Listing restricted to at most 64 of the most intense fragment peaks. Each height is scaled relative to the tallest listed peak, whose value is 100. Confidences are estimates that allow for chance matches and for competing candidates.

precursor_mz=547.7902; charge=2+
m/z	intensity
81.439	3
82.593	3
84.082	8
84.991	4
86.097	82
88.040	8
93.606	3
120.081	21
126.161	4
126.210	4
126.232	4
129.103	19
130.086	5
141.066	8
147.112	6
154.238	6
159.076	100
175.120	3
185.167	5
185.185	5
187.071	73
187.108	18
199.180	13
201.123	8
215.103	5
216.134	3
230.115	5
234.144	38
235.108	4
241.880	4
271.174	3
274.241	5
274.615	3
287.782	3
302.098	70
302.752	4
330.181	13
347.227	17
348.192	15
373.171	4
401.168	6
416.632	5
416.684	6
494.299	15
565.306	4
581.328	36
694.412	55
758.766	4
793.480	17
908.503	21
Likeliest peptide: DADVLSFLSK
How sure: near certain
Modified residues: none; Calculated mass: 1093.5655 Da; Intensity explained: 86%; Bond coverage: 8 of 9; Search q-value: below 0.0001; From protein: carboxylesterase (alpha-Est2, Q961N0); Taxon: Drosophila melanogaster; Measured neutral mass: 1093.566 Da; Residues whose order the peaks leave open: D1-A2
Explained peaks:
imm. K-NH3	84.082
imm. L/I	86.097
a1	88.040
imm. F	120.081
y1-H2O	129.103
y1-NH3	130.086
y1	147.112
a2	159.076
b2	187.071
int DV-CO	187.108
int LS	201.123
int DV	215.103
y2-H2O	216.134
y2	234.144
int SF	235.108
b3	302.098
int LSF-H2O	330.181
y3	347.227
int LSF	348.192
a4	373.171
b4	401.168
y4	494.299
y5	581.328
y6	694.412
y7	793.480
y8	908.503

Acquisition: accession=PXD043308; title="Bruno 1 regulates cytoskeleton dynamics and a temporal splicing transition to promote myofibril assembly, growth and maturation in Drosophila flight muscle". Sample species: Drosophila melanogaster. Recorded for this sample: material: flight muscle. Proteins were cut into peptides with trypsin. The spectra come from Q Exactive HF, and fragmentation was by HCD.